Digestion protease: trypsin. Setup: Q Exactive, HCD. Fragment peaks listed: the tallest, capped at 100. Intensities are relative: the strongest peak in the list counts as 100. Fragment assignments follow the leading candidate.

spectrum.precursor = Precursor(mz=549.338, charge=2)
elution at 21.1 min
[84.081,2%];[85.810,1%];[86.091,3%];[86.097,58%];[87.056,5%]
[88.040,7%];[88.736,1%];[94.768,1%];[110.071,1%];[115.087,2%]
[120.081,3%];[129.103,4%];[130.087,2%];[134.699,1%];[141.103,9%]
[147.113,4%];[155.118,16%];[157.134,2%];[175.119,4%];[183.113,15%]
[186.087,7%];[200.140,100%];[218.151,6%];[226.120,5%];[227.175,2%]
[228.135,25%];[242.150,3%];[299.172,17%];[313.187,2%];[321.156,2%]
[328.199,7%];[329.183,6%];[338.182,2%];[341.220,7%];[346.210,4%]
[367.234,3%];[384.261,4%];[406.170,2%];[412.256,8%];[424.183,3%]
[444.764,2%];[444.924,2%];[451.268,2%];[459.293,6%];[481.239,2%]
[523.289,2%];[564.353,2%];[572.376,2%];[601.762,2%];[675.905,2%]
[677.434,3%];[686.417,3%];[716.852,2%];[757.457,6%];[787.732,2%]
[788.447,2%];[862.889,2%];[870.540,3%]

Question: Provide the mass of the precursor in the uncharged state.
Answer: 1096.661 Da = 2 × (m/z − 1.00728).

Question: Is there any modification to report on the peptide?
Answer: Modifications to report: none.

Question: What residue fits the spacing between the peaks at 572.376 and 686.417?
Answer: Observed difference: 114.041. Matching residue: asparagine (N). Residue mass: 114.043.

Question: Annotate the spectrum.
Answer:
ion	m/z
y1 +K	147.113
y2 +A	218.151
y3 +Q	346.210
y4 +L	459.293
y5 +L	572.376
y6 +N	686.417
y7 +A	757.457
y8 +I	870.540
b2 +NI	228.135
b3 +I	341.220
b4 +A	412.256
y1-H2O	129.103
y1-NH3	130.087
y3-H2O	328.199
y3-NH3	329.183
a1	87.056
a2	200.140
a4	384.261
internal-AN	186.087
internal-II	227.175
internal-LQ	242.150
internal-IAN	299.172
internal-LQA	313.187
immonium K-NH3	84.081
immonium L/I	86.097

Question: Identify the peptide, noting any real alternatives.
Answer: NIIANLLQAK
Reliability: high, 99%
Other possibilities: none close

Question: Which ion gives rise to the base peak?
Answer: Ion a2 is the peak at m/z 200.140: the first 2 residues (NI), charge 1+, minus CO.

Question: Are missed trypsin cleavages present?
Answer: The peptide contains none.